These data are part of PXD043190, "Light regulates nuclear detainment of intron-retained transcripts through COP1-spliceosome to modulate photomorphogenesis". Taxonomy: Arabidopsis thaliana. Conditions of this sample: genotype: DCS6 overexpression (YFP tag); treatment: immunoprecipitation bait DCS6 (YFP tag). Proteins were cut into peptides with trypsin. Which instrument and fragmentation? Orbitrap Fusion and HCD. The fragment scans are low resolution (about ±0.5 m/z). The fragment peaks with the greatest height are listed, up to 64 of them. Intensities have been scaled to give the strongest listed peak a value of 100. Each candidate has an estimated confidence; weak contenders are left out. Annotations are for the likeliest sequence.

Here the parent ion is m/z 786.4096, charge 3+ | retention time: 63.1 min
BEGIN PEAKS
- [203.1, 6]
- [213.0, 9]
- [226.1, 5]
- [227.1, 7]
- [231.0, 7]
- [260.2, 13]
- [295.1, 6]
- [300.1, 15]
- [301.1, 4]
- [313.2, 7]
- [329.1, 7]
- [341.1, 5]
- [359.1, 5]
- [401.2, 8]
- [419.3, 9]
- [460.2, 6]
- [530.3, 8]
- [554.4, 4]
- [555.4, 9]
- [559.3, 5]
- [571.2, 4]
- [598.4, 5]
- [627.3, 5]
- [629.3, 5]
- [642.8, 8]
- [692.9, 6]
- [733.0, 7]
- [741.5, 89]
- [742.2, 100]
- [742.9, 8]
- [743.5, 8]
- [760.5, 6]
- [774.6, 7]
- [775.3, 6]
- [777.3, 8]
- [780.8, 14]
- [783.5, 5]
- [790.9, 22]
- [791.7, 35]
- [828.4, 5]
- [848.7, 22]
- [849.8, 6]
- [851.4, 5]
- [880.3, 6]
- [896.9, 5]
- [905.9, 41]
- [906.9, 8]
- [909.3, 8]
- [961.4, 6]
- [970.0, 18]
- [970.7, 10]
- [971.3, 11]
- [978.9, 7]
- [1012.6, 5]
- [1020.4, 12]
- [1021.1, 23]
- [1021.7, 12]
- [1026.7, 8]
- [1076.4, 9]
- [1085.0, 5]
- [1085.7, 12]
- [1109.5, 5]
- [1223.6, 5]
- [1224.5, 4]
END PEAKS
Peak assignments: y2 = 260.2; y7 = 783.5; y9 = 1026.7; y13^2+ = 692.9; y14^2+ = 741.5; y15^2+ = 790.9; y16^2+ = 848.7; y17^2+ = 905.9; y18^2+ = 970.0; y19^2+ = 1021.1; b4 = 419.3; b7 = 777.3; y5-H2O = 555.4; y20-H2O^2+ = 1076.4; b3-H2O = 300.1; b4-H2O = 401.2; b5-H2O = 530.3; precursor-H2O^3+ = 780.8
Best hit: STETENDVPTSGISRPLAEILK
Posterior probability: 0.99
Next best: none found
PTMs: none
Theoretical neutral mass: 2356.2122 Da
Mass error: -2.2 ppm
Precursor neutral mass: 2356.207 Da